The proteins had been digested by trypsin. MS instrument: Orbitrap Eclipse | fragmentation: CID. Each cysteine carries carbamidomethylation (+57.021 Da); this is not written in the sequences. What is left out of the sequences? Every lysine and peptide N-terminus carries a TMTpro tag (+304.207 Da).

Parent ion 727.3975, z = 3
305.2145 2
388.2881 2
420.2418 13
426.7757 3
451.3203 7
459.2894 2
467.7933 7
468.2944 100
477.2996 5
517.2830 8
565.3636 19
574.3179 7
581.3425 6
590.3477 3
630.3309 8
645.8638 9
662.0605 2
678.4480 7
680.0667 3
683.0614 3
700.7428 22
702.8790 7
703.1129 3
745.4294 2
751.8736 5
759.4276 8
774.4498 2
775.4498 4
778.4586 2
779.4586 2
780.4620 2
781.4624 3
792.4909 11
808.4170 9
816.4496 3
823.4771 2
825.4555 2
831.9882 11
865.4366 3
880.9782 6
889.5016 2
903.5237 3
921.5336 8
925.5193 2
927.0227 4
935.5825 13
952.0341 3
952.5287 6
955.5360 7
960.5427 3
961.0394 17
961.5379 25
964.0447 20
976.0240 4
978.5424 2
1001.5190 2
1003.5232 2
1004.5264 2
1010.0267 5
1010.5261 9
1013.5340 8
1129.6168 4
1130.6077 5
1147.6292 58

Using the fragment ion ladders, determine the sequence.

The neutral mass of the precursor (m/z 727.3975, 3+) is 2179.171 Da.

y series | from C-terminus | start H2O + H+ (19.018):
y1 451.3203: +432.3025 = K(+304.21)
y2 565.3636: +114.0433 = N
y3 678.4480: +113.0844 = L/I
y4 792.4909: +114.0429 = N
y5 921.5336: +129.0427 = E
y7 1147.6292: +226.0956 = a gap consistent with E + P
From the final y ion to the full peptide (MH+): 1032.55 = an open gap

The b ions, taken from the N-terminus, build up from a proton (1.007):
b1 420.2418: +419.2345 = D with the terminal +304.21
b ion 1130.6077: +710.3659 = an open gap

b 420.2418 plus y 1147.6292 differs from the neutral mass plus two protons by 613.31 = an open gap
b 1130.6077 plus y 1147.6292 differs from the neutral mass plus two protons by 97.05 = P
b 1130.6077 plus y 921.5336 differs from the neutral mass plus two protons by 129.04 = E

Combined: D[613.31 Da]PEENLNK. These steps give only the mass of each gap. Any L could be I.

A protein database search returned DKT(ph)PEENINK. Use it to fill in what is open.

613.31: K(tmtpro)T(ph), 613.316 by calculation
Total: 2179.171 Da calculated, 2179.171 Da from the precursor.

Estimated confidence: 99%
Ion assignments:
| m/z | ion |
|---|---|
| 451.3203 | y1 |
| 565.3636 | y2 |
| 678.4480 | y3 |
| 792.4909 | y4 |
| 921.5336 | y5 |
| 1147.6292 | y7 |
| 574.3179 | y7(2+) |
| 880.9782 | y9(2+) |
| 420.2418 | b1 |
| 426.7757 | b2(2+) |
| 517.2830 | b3(2+) |
| 1130.6077 | b4 |
| 630.3309 | b5(2+) |
| 751.8736 | b7(2+) |
| 808.4170 | b8(2+) |
| 865.4366 | b9(2+) |
| 903.5237 | y5-H2O |
| 1129.6168 | y7-H2O |
| 831.9882 | y9-H3PO4(2+) |
| 935.5825 | b3-H3PO4 |
| 468.2944 | b3-H3PO4(2+) |
| 581.3425 | b5-H3PO4(2+) |
| 645.8638 | b6-H3PO4(2+) |
| 702.8790 | b7-H3PO4(2+) |
| 759.4276 | b8-H3PO4(2+) |
| 816.4496 | b9-H3PO4(2+) |
| 305.2145 | cleaved tag |